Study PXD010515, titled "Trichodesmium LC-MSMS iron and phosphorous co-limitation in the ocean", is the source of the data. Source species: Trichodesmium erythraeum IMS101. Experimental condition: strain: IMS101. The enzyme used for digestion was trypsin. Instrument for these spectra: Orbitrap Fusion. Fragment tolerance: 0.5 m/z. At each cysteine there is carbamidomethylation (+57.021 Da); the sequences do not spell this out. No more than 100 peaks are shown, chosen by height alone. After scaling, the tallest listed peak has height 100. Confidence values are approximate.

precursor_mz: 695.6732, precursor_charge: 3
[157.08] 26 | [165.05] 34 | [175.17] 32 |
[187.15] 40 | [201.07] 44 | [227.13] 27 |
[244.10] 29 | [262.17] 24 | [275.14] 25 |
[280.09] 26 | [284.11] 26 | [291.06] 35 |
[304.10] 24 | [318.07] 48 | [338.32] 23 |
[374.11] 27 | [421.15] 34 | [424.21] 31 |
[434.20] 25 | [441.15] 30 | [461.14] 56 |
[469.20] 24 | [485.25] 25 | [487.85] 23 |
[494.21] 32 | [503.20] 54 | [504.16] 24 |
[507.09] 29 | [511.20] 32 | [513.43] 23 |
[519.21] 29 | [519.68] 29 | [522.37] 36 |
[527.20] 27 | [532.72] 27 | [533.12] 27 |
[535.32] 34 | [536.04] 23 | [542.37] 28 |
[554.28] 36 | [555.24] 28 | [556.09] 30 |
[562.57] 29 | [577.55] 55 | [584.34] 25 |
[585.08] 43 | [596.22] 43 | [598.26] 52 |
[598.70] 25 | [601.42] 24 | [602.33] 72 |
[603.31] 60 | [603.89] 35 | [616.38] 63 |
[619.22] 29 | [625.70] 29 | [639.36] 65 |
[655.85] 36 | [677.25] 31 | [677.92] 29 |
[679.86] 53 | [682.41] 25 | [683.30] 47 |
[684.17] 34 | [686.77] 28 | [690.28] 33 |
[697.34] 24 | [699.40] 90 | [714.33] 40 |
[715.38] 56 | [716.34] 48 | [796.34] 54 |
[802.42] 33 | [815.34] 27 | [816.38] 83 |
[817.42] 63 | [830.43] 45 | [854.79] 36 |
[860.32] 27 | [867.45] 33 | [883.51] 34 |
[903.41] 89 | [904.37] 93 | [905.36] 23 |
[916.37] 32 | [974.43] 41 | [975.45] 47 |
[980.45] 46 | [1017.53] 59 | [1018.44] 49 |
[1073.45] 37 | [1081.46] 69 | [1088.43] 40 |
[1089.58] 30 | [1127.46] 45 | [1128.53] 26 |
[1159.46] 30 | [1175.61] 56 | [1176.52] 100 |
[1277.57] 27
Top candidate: RVGVGETMQDESLELHER
Confidence: very strong
PTMs: none | Calculated monoisotopic mass: 2083.9957 Da | Error: +1.0 ppm | Intensity explained: 16% | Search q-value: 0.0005
Matched peaks: 699.40 [b7]; 796.34 [y6]; 598.26 [b6]; 683.30 [y5]; 1127.46 [y9]; 830.43 [b8]; 1073.45 [b10]; 554.28 [y4]; 883.51 [y7]; 175.17 [y1]; 441.15 [y3]; 157.08 [y1-H2O or b3++]; 1128.53 [y9 13C]; 469.20 [b5]; 304.10 [y2]